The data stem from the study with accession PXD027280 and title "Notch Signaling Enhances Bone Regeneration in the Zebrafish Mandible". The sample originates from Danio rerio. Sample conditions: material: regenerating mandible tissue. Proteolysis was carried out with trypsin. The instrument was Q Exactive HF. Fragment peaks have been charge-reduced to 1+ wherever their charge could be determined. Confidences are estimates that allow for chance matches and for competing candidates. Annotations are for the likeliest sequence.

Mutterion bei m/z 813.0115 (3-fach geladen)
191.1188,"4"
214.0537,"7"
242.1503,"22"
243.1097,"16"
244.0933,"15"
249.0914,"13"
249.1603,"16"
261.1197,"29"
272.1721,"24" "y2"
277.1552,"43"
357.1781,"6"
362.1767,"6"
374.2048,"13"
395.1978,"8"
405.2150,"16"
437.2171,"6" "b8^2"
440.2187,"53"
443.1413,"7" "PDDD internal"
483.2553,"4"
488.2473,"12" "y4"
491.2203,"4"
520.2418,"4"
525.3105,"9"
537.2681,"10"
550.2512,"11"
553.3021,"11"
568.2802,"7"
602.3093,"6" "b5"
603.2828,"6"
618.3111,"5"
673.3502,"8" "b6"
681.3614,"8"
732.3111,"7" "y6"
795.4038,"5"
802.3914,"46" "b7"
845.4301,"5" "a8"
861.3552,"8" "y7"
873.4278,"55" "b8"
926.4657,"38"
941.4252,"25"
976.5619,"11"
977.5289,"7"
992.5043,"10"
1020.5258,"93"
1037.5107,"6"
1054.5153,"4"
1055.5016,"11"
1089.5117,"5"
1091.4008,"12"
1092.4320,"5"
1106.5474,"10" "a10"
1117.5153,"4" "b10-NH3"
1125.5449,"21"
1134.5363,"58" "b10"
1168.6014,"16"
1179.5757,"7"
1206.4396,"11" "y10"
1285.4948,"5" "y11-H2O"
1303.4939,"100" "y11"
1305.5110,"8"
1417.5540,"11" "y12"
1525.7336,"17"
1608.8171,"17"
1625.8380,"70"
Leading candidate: RVSVC[Carbamidomethyl]AEAFNPDDDEEDSEPR [secure]
Modifications: carbamidomethylation on C5
Chemical formula: C98H149N29O42S
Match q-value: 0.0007
Protein match: cAMP-dependent protein kinase type II-alpha regulatory subunit (prkar2aa, A9C3T0)
Residues: 94-114
Protein's organism: Danio rerio
Observed mass: 2436.013 Da
Order taken from the database: R1-C5, E16-D17, S18-E19, P20-R21